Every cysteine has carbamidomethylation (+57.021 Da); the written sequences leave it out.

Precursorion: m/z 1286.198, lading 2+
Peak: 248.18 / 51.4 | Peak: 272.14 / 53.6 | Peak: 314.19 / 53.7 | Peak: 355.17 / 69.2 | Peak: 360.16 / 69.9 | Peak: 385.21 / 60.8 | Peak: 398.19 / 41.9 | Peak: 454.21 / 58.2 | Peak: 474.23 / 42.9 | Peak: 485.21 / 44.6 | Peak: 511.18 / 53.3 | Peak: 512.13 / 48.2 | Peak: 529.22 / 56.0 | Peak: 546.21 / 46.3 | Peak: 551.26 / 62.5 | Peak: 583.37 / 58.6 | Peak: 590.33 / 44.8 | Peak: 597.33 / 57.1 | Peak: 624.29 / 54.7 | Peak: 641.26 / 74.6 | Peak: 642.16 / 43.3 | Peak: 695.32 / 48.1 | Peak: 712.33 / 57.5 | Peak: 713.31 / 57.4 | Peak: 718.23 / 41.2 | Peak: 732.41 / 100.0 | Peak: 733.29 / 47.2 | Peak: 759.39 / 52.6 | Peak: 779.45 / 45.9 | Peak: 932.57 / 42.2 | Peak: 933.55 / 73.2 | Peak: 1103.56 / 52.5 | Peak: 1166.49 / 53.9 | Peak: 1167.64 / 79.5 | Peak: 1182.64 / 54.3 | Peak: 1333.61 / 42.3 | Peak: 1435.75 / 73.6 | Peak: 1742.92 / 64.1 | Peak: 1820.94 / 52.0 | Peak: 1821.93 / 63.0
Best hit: TGSNSVLVAPVTLGEDVTVAAGSVVTK (0.90)
Modifications: none | Theoretical neutral mass: 2570.3803 Da | Backbone bonds with an ion: 7 of 26 | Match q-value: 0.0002 | Protein match: Bifunctional protein GlmU (glmU, Q118R6) | Protein's organism: Trichodesmium erythraeum | Precursor neutral mass: 2570.381 Da
Annotation:
y2+ 248.18
b4+ 360.16
b6-NH3+ 529.22
b6+ 546.21
y6+ 590.33
b7-H2O+ 641.26
y8+ 732.41
y8+ isotope 733.29
y10+ 932.57
y18+ 1742.92

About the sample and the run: Taxonomy: Trichodesmium erythraeum IMS101. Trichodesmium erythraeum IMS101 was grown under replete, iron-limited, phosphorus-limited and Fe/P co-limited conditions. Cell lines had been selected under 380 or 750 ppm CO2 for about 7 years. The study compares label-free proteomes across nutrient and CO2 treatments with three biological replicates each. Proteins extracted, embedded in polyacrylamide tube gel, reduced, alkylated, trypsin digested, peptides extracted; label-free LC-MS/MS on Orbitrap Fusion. Conditions of this sample: strain: IMS101. Proteins were digested with trypsin. Acquisition was done on Orbitrap Fusion. Expect fragment mass errors of up to 0.5 m/z.